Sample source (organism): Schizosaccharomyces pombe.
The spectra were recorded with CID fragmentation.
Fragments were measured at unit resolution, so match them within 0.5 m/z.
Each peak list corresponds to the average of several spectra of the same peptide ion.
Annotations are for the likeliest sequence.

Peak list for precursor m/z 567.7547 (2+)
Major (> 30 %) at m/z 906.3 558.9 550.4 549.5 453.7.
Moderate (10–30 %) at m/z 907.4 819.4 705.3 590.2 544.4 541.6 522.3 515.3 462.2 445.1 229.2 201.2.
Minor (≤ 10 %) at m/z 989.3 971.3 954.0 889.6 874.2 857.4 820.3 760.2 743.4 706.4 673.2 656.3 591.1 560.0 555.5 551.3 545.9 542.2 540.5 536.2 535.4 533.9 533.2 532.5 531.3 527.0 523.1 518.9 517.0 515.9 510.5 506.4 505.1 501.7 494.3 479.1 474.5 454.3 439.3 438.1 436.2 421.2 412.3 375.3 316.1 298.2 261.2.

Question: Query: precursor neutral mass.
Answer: The m/z less the proton mass (1.00728), all multiplied by 2, is 1133.495 Da.

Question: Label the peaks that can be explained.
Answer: 261.2 is y2, 375.3 is y3, 462.2 is y4, 590.2 is y5, 705.3 is y6, 819.4 is y7, 906.3 is y8, 453.7 is y8^2, 229.2 is b2, 316.1 is b3, 673.2 is b6, 760.2 is b7, 874.2 is b8, 298.2 is b3-18, 412.3 is b4-18, 656.3 is b6-17, 743.4 is b7-17, 857.4 is b8-17, 971.3 is b9-17, 201.2 is a2, 558.9 is parent-18^2, 591.1 is y5 isotope, 706.4 is y6 isotope, 820.3 is y7 isotope, 907.4 is y8 isotope

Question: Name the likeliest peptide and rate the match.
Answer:
- DLSNDQSNNK (0.99)

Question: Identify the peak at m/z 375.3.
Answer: Ion y3 is the peak at m/z 375.3: the last 3 residues (NNK), charge 1+.